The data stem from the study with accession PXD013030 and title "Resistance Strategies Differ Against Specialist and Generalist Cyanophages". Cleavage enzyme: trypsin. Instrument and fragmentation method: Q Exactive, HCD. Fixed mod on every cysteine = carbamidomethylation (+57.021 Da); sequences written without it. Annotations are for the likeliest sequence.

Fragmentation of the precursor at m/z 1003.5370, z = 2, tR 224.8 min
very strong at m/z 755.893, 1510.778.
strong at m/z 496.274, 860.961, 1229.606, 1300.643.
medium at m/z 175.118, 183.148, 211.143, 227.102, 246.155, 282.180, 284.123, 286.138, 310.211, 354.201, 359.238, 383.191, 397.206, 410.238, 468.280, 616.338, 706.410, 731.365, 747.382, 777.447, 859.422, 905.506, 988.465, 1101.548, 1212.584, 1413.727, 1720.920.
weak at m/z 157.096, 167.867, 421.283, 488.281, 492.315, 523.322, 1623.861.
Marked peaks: 157.096 [b2], 175.118 [y1], 183.148 [int. PL-CO], 211.143 [int. PL], 227.102 [int. EP], 246.155 [y2], 282.180 [int. PLA], 284.123 [int. GEP], 286.138 [b3], 359.238 [y3], 383.191 [b4], 397.206 [int. GEPL], 410.238 [int. PLAQ], 468.280 [a5], 488.281 [y4], 492.315 [int. PLPLA], 496.274 [b5], 523.322 [int. PLAQL], 616.338 [y6], 706.410 [b7], 731.365 [y7], 747.382 [y14-NH3++], 755.893 [y14++], 777.447 [b8], 859.422 [y8], 860.961 [y16++], 905.506 [b9], 988.465 [y9], 1101.548 [y10], 1212.584 [y11-NH3], 1229.606 [y11], 1300.643 [y12], 1413.727 [y13], 1510.778 [y14], 1623.861 [y15], 1720.920 [y16]
Best hit: VGEPLPLAQLEQDGAELAR
Conf.: 0.90
Mods: none
Error: +5.7 ppm
Cleavages seen: 16 of 18
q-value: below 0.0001
Neutral mass: 2005.059 Da
Order not shown by the fragments: V1-G2, G14-A15